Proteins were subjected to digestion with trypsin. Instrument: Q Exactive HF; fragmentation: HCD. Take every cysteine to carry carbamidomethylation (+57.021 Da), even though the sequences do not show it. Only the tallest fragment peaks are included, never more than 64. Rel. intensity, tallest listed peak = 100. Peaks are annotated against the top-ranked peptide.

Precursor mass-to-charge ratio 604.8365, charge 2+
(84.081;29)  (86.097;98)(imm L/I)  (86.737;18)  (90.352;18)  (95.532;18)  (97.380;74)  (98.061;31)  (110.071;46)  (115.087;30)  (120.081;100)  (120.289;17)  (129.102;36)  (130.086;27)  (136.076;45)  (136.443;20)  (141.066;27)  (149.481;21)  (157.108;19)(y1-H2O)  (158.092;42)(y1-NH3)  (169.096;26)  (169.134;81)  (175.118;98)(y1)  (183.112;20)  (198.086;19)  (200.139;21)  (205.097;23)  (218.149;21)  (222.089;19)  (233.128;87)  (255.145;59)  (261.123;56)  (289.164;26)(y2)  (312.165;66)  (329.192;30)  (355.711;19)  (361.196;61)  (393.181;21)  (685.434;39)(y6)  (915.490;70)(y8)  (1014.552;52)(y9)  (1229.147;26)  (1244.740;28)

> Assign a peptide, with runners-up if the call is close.
PPVDDAVLINR
Match probability: 99%